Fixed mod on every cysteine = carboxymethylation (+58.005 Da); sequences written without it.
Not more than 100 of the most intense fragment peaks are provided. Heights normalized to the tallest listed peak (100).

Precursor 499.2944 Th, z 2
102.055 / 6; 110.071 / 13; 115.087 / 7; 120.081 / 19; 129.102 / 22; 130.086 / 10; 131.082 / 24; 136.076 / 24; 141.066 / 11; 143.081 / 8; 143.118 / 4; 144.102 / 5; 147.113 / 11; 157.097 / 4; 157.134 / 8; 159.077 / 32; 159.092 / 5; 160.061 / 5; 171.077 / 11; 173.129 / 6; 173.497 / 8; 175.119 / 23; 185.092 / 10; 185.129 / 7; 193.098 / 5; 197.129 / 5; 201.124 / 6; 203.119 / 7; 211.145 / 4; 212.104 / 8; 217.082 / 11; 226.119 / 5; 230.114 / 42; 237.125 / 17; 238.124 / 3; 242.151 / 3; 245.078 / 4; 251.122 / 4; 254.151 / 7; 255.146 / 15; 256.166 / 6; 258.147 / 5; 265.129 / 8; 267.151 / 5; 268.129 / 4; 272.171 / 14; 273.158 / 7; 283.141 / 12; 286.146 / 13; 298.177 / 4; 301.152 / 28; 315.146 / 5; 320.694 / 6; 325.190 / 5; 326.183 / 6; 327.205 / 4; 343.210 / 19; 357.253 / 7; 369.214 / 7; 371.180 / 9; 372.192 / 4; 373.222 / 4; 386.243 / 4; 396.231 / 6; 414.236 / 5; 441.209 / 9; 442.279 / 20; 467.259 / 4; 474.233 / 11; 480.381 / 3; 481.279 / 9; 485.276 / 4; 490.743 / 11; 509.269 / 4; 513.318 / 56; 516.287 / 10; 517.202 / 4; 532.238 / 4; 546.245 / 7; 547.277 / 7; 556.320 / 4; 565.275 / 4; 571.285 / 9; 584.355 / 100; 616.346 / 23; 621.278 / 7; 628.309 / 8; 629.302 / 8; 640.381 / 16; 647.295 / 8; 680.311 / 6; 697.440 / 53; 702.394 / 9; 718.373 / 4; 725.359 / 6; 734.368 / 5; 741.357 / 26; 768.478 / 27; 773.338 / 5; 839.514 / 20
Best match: SAAALAAVAPR [confident]
Monoisotopic mass: 996.5716 Da
Error: +2.6 ppm
Matched intensity: 51%
Backbone bonds with an ion: 9 of 10
Neutral mass: 996.574 Da
Annotation:
  175.119 y1+
  272.171 y2+
  343.210 y3+
  442.279 y4+
  513.318 y5+
  584.355 y6+
  697.440 y7+
  768.478 y8+
  839.514 y9+
  159.077 b2+
  230.114 b3+
  301.152 b4+
  414.236 b5+
  485.276 b6+
  255.146 y2-NH3+
  326.183 y3-NH3+
  141.066 b2-H2O+
  212.104 b3-H2O+
  283.141 b4-H2O+
  396.231 b5-H2O+
  467.259 b6-H2O+
  131.082 a2+
  273.158 a4+
  386.243 a5+
  115.087 AA-CO internal
  143.081 AA internal
  157.134 AL-CO internal
  185.129 AL internal
  242.151 AAV internal
  256.166 AAL internal
  327.205 AAAL internal

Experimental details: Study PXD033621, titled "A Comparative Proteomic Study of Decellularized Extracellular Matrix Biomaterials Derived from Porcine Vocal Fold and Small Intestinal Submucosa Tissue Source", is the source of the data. The sample comes from Sus scrofa. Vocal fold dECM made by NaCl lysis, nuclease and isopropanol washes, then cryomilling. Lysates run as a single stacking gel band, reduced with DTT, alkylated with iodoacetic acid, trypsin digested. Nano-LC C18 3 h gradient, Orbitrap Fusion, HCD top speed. The sample: material: vocal fold; treatment: decellularized. The sample was digested using trypsin. For these measurements the instrument was Orbitrap Fusion.